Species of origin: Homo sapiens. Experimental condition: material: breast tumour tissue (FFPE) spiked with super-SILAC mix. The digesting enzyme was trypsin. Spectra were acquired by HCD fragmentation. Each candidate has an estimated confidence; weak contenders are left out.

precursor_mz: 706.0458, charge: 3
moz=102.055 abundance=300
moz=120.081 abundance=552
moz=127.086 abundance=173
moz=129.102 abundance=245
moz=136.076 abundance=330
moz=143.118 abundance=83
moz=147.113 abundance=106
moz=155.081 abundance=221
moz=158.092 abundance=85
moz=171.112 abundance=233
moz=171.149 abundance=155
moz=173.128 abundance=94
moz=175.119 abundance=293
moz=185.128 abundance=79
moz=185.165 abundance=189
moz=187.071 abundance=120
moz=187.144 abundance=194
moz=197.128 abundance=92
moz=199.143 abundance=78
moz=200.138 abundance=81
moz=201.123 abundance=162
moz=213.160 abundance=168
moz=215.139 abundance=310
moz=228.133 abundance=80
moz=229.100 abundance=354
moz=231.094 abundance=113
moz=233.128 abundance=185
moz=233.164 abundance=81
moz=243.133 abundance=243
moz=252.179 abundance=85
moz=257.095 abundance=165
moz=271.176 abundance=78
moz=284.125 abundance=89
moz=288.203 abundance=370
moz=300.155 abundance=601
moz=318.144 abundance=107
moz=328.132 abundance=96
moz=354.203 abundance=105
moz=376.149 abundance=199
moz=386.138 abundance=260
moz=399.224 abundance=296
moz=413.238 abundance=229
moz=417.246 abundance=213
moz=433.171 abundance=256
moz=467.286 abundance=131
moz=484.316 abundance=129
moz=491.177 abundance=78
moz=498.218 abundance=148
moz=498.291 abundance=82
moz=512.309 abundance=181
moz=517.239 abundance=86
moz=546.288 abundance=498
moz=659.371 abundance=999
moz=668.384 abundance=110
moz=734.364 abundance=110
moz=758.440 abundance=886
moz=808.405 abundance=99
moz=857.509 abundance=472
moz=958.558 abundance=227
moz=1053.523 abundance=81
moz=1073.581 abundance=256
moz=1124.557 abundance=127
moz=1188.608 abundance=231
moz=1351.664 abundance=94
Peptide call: LGELVVGPYDN[+0.9840]TVVLEELR - high
Molecular formula: C95H154N22O32 | Theoretical neutral mass: 2115.1100 Da | Intensity explained: 71% | Organism: Homo sapiens | Precursor neutral mass: 2115.116 Da | Order not shown by the fragments: L1-G2, V6-P8
Marked peaks:
- 102.055: immonium E
- 127.086: int. GP-CO
- 136.076: immonium Y
- 143.118: a2
- 155.081: int. GP
- 158.092: y1-NH3
- 171.112: b2
- 171.149: int. VV-CO
- 173.128: int. TV-CO
- 175.119: y1
- 185.165: int. LV-CO
- 187.071: int. GE
- 199.143: int. VV
- 201.123: int. TV
- 213.160: int. LV
- 215.139: int. EL-CO
- 243.133: int. EL
- 271.176: y2-NH3
- 288.203: y2
- 300.155: b3
- 318.144: int. GPY
- 376.149: int. PYD
- 399.224: int. GELV
- 413.238: b4
- 417.246: y3
- 433.171: int. GPYD
- 484.316: a5
- 491.177: int. PYDN[+0.9840]
- 512.309: b5
- 546.288: y4
- 659.371: y5
- 758.440: y6
- 857.509: y7
- 958.558: y8
- 1073.581: y9
- 1188.608: y10
- 1351.664: y11